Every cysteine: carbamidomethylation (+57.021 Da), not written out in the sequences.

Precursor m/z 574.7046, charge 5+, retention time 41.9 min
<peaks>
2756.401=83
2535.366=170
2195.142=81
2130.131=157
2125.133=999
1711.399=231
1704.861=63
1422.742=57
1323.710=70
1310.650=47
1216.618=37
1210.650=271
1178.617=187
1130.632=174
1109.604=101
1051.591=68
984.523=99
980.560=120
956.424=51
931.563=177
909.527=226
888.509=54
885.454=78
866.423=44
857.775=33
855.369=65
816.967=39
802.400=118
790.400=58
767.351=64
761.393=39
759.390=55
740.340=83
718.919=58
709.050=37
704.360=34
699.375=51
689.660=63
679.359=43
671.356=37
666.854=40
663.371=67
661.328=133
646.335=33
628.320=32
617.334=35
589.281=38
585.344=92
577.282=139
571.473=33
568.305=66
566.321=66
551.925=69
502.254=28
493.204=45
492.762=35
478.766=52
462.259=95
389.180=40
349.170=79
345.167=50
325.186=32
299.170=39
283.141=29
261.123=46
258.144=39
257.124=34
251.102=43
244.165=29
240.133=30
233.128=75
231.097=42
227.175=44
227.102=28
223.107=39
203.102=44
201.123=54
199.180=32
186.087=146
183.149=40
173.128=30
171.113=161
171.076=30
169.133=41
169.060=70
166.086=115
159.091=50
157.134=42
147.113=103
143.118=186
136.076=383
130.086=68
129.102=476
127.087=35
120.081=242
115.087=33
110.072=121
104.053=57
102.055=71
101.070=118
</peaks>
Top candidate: IGQGYLIKDGKLIKNNASTDYDLSDK
Chance of being right: 0.90
Modified residues: none
Mass error: -0.1 ppm
Intensity explained: 27%
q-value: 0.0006
Precursor neutral mass: 2868.487 Da
Identified fragments: {"101.070": "imm. Q", "129.102": "y1-H2O", "130.086": "y1-NH3", "136.076": "imm. Y", "143.118": "a2", "147.113": "y1", "166.086": "y3-H2O++", "171.113": "b2", "299.170": "b3", "349.170": "y3", "462.259": "y4", "577.282": "y5", "740.340": "y6", "855.369": "y7", "857.775": "y23+++", "956.424": "y8", "2130.131": "b20", "2756.401": "y25"}

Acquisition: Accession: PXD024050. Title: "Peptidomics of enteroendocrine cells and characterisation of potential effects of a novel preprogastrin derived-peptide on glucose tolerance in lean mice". In terms of species, the sample is from Mus musculus. The digesting enzyme was trypsin. Instrument of acquisition: Q Exactive.